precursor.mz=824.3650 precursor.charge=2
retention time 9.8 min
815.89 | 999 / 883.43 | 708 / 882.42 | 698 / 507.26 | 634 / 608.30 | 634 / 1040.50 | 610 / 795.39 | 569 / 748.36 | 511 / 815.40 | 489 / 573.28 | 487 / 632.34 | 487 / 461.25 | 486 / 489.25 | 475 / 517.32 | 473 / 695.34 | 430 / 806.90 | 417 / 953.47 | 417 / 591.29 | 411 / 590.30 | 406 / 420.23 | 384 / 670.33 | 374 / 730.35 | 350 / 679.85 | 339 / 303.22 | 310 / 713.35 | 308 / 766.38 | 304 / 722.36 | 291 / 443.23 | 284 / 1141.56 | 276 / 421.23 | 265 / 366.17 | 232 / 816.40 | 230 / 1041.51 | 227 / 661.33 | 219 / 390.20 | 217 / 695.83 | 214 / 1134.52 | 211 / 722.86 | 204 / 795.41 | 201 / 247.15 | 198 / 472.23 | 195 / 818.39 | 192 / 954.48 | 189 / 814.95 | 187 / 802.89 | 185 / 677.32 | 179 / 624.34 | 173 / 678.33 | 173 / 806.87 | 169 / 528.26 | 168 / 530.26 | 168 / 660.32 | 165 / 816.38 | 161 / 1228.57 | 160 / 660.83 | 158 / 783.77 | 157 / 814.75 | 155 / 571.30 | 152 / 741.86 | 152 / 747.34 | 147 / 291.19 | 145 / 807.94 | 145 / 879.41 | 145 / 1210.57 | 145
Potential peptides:
1. FGSQSTSASYDDVQR - 99%
Calculated mass: 1646.7172 Da
Intensity explained: 49%
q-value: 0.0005
Source protein: Vacuole transporter chaperone complex subunit 5 (VTC5, P38966)
Order taken from the database: F1-G2, S3-Q4, D12-V13, Q14-R15
Interpreted peaks:
815.89 | 999 [?] / 883.43 | 708 [?] / 882.42 | 698 [y7] / 507.26 | 634 [b5] / 608.30 | 634 [b6] / 1040.50 | 610 [y9] / 795.39 | 569 [y6] / 748.36 | 511 [b8-H2O] / 815.40 | 489 [p-H2O++] / 573.28 | 487 [?] / 632.34 | 487 [y5] / 461.25 | 486 [?] / 489.25 | 475 [b5-H2O] / 517.32 | 473 [y4] / 695.34 | 430 [b7] / 806.90 | 417 [?] / 953.47 | 417 [y8] / 591.29 | 411 [b6-NH3] / 590.30 | 406 [b6-H2O] / 420.23 | 384 [b4] / 670.33 | 374 [?] / 730.35 | 350 [?] / 679.85 | 339 [?] / 303.22 | 310 [y2] / 713.35 | 308 [?] / 766.38 | 304 [b8] / 722.36 | 291 [y13++] / 443.23 | 284 [?] / 1141.56 | 276 [y10] / 421.23 | 265 [?] / 366.17 | 232 [?] / 816.40 | 230 [?] / 1041.51 | 227 [y9 iso1] / 661.33 | 219 [?] / 390.20 | 217 [?] / 695.83 | 214 [?] / 1134.52 | 211 [?] / 722.86 | 204 [?] / 795.41 | 201 [?] / 247.15 | 198 [?] / 472.23 | 195 [?] / 818.39 | 192 [?] / 954.48 | 189 [y8 iso1] / 814.95 | 187 [?] / 802.89 | 185 [?] / 677.32 | 179 [b7-H2O] / 624.34 | 173 [?] / 678.33 | 173 [?] / 806.87 | 169 [?] / 528.26 | 168 [?] / 530.26 | 168 [?] / 660.32 | 165 [?] / 816.38 | 161 [?] / 1228.57 | 160 [y11] / 660.83 | 158 [?] / 783.77 | 157 [?] / 814.75 | 155 [?] / 571.30 | 152 [y10++] / 741.86 | 152 [?] / 747.34 | 147 [?] / 291.19 | 145 [?] / 807.94 | 145 [?] / 879.41 | 145 [?] / 1210.57 | 145 [y11-H2O]

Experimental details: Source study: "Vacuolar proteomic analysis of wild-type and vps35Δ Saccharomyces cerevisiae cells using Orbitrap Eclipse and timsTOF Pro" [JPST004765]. Derived from Saccharomyces cerevisiae. Experimental condition: strain: BY4741; material: isolated vacuoles; genotype: vps35 deletion; time: stationary phase. Enzyme used for proteolysis: trypsin. Low-resolution MS/MS; allow 0.5 m/z on fragment masses.